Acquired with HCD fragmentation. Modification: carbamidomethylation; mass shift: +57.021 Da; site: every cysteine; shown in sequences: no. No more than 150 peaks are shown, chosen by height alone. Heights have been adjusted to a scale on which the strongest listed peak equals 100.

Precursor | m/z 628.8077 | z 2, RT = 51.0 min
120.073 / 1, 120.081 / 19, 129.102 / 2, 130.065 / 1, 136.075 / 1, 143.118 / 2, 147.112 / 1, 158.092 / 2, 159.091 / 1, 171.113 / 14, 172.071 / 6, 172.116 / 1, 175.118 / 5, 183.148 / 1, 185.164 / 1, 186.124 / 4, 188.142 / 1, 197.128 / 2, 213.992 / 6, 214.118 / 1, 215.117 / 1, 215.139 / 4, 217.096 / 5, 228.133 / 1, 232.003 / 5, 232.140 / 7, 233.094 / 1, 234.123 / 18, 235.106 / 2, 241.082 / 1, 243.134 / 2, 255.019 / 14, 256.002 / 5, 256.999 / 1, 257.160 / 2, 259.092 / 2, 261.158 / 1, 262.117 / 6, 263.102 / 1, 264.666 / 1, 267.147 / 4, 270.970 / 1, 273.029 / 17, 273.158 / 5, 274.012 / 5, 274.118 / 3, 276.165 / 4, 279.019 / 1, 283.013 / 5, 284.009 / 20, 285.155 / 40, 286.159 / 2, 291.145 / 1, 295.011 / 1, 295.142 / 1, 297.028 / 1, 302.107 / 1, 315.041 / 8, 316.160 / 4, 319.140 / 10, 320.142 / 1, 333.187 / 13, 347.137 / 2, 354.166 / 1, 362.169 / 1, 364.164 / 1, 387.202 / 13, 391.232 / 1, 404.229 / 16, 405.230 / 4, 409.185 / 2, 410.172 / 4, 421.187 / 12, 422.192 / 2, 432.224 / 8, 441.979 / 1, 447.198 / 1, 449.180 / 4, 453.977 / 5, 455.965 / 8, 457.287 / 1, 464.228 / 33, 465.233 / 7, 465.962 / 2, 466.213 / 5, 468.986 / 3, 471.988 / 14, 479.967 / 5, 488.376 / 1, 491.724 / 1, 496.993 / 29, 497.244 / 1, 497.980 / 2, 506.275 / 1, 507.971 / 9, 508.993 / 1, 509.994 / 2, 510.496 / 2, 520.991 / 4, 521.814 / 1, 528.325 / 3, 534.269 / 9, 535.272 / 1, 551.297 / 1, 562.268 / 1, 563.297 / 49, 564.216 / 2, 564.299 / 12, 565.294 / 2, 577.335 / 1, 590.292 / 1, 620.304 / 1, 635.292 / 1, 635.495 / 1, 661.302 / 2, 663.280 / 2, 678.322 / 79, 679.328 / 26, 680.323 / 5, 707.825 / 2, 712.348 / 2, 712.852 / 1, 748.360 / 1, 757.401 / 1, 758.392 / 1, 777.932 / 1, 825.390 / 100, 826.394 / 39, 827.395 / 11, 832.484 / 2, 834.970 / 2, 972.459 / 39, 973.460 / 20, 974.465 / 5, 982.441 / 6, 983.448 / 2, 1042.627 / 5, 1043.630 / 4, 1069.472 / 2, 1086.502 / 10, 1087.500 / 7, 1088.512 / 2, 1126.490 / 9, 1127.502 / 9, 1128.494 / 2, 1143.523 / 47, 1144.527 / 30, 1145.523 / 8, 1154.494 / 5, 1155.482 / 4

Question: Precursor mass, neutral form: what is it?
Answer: The calculation (m/z − 1.00728) × 2 returns 1255.601 Da.

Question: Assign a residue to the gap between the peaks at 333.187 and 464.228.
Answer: Observed difference: 131.041. Matching residue: methionine (M). Residue mass: 131.040.

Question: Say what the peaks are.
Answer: y1+ +R at 175.118; y2+ +G at 232.140; y3+ +T at 333.187; y4+ +M at 464.228; y5+ +V at 563.297; y6+ +D at 678.322; y7+ +F at 825.390; y8+ +F at 972.459; y9+ +N at 1086.502; y10+ +G at 1143.523; b2+ +IG at 171.113; b3+ +N at 285.155; b4+ +F at 432.224; y1-NH3+ at 158.092; y3-NH3+ at 316.160; y4-NH3+ at 447.198; y6-NH3+ at 661.302; y9-NH3+ at 1069.472; y10-NH3+ at 1126.490; b3-H2O+ at 267.147; b5-NH3+ at 562.268; a2+ at 143.118; a3+ at 257.160; a4+ at 404.229; int GN at 172.071; int MT at 233.094; int NF-CO at 234.123; int FD-CO at 235.106; int NF at 262.117; int FD at 263.102; int FF at 295.142; int GNF at 319.140; int FDV at 362.169; int NFF at 409.185; int FFD at 410.172; immonium F at 120.081; b2+ M+1 at 172.116; b3+ M+1 at 286.159; int GNF M+1 at 320.142; a4+ M+1 at 405.230; y4+ M+1 at 465.233; y5+ M+1 at 564.299; y6+ M+1 at 679.328; y7+ M+1 at 826.394; y7+ M+2 at 827.395; y8+ M+1 at 973.460; y8+ M+2 at 974.465; y9+ M+1 at 1087.500; y9+ M+2 at 1088.512; y10-NH3+ M+1 at 1127.502; y10+ M+1 at 1144.527; y10+ M+2 at 1145.523

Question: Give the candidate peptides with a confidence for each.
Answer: IGNFFDVMTGR [firm]

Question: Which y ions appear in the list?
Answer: y1, y2, y3, y4, y5, y6, y7, y8, y9 and y10.

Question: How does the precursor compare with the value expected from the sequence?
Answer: The computed m/z is 628.8082; the error is therefore -0.9 ppm.